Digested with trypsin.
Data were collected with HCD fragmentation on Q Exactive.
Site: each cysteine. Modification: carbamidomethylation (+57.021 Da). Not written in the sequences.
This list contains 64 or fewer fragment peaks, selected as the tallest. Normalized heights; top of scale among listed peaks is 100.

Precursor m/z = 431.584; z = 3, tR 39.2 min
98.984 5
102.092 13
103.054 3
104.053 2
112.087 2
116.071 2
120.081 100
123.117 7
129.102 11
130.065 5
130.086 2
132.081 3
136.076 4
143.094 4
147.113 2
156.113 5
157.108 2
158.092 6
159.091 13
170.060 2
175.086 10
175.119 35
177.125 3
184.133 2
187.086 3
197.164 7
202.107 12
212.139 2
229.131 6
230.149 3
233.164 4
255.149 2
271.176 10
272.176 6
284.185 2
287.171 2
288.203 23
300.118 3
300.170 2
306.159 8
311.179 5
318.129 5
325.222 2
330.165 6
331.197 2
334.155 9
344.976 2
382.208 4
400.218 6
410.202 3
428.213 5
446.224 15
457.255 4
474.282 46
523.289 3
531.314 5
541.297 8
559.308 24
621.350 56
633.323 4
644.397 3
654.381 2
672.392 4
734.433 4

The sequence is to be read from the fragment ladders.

The neutral mass of the precursor (m/z 431.584, 3+) is 1291.730 Da.

Reading the y ions from the C-terminus, with water plus a proton (19.018) as the start:
y1 175.119: +156.101 = R
y2 288.203: +113.084 = L/I
y3 474.282: +186.079 = W
y4 621.350: +147.068 = F
y5 734.433: +113.083 = L/I
MH+ exceeds the last y ion by 558.30, corresponding to an unassigned stretch

Series: b; read from: N-terminus; start: a proton (1.007):
b2 230.149: +229.142 = perhaps K + T (order unknown)
b3 331.197: +101.048 = T
b4 446.224: +115.027 = D
b5 559.308: +113.084 = L/I
b6 672.392: +113.084 = L/I

Partial sequence: <229.142>TDLLFWLR. Mass does not tell L from I, so L stands for either.

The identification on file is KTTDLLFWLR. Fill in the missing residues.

229.142: KT, 229.143 by calculation
Its calculated mass is 1291.729 Da, and the precursor gives 1291.730.

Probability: 0.99
Interpreted peaks:
* 175.119 = y1+
* 288.203 = y2+
* 474.282 = y3+
* 621.350 = y4+
* 311.179 = y4++
* 734.433 = y5+
* 230.149 = b2+
* 331.197 = b3+
* 446.224 = b4+
* 559.308 = b5+
* 672.392 = b6+
* 157.108 = y1-H2O+
* 158.092 = y1-NH3+
* 271.176 = y2-NH3+
* 457.255 = y3-NH3+
* 229.131 = y3-NH3++
* 523.289 = y8-H2O++
* 212.139 = b2-H2O+
* 428.213 = b4-H2O+
* 541.297 = b5-H2O+
* 654.381 = b6-H2O+
* 531.314 = a5+
* 644.397 = a6+
* 272.176 = internal WL-CO
* 300.118 = internal TTD-H2O
* 300.170 = internal WL
* 306.159 = internal FW-CO
* 318.129 = internal TTD
* 330.165 = internal TDL
* 334.155 = internal FW
* 112.087 = imm R-NH3
* 120.081 = imm F
* 159.091 = imm W